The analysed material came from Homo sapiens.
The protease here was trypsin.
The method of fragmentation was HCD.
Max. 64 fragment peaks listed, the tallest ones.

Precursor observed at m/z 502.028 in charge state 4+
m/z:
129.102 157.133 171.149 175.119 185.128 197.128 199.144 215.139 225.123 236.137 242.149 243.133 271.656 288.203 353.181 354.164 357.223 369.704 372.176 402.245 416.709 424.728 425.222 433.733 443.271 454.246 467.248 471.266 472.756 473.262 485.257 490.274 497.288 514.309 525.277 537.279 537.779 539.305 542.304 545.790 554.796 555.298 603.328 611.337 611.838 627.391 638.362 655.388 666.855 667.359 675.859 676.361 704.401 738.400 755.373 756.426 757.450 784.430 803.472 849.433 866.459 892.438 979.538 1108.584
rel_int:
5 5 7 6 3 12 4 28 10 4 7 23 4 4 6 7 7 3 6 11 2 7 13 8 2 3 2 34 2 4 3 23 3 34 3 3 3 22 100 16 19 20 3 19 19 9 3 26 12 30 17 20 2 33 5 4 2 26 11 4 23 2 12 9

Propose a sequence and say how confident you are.
RTVNALEIELQAQHNLR, 99%

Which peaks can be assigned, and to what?
AL-CO internal: 157.133
y1: 175.119
AL internal: 185.128
LE-CO internal: 215.139
LE-H2O internal: 225.123
b4²⁺: 236.137
LQ internal: 242.149
LE internal: 243.133
b5²⁺: 271.656
y2: 288.203
EIE-H2O internal: 354.164
b3: 357.223
y6²⁺: 369.704
EIE internal: 372.176
y3: 402.245
y7-NH3²⁺: 425.222
y7²⁺: 433.733
a4: 443.271
b4: 471.266
LEIE internal: 485.257
y8²⁺: 490.274
a5: 514.309
b5-NH3: 525.277
y4: 539.305
b5: 542.304
y9-H2O²⁺: 545.790
y9²⁺: 554.796
y9²⁺ isotope: 555.298
y10²⁺: 611.337
y10²⁺ isotope: 611.838
a6: 627.391
b6-NH3: 638.362
b6: 655.388
y11-H2O²⁺: 666.855
y5: 667.359
y11²⁺: 675.859
y11²⁺ isotope: 676.361
y6: 738.400
b7: 784.430
y7-NH3: 849.433
y7: 866.459
y8: 979.538
y9: 1108.584

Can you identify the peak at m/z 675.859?
What appears at m/z 675.859 is y11²⁺, namely the last 11 residues (EIELQAQHNLR), charge 2+.